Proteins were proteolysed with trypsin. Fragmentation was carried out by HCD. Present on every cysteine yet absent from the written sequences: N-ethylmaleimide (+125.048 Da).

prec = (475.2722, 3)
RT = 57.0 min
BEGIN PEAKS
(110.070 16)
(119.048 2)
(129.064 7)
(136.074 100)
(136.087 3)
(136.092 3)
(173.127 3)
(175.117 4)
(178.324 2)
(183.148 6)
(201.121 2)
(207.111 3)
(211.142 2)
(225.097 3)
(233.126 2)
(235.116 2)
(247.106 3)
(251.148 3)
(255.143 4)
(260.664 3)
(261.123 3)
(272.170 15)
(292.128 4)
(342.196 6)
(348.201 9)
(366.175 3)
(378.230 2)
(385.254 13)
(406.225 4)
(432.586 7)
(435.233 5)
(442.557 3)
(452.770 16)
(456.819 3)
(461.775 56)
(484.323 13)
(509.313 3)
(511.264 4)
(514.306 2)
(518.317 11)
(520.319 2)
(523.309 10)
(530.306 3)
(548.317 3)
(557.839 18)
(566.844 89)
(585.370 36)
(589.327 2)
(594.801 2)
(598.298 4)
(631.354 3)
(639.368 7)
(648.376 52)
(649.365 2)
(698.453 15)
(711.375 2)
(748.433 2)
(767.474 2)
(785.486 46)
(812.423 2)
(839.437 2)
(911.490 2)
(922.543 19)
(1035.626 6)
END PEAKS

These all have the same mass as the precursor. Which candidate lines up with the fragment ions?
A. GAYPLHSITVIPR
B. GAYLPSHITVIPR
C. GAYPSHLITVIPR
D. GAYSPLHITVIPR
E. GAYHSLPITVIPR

A, i.e. GAYPLHSITVIPR.

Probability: 99%
Annotation:
- H immonium, 110.07
- b2, 129.06
- Y immonium, 136.07
- internal SI-CO, 173.13
- y1, 175.12
- internal PL-CO, 183.15
- internal SI, 201.12
- internal PL, 211.14
- internal HS, 225.10
- internal YP-CO, 233.13
- internal LH, 251.15
- y2-NH3, 255.14
- internal YP, 261.12
- y2, 272.17
- b3, 292.13
- internal PLH, 348.20
- y10+++, 378.23
- y3, 385.25
- y11+++, 432.59
- internal PLHS, 435.23
- y8-H2O++, 452.77
- y8++, 461.78
- y4, 484.32
- y9-H2O++, 509.31
- internal YPLH, 511.26
- y9++, 518.32
- internal PLHSI, 548.32
- y10-H2O++, 557.84
- y10++, 566.84
- y5, 585.37
- y11-H2O++, 639.37
- y11++, 648.38
- internal PLHSIT, 649.37
- y6, 698.45
- y7-H2O, 767.47
- y7, 785.49
- b8, 839.44
- y8, 922.54
- y9, 1035.63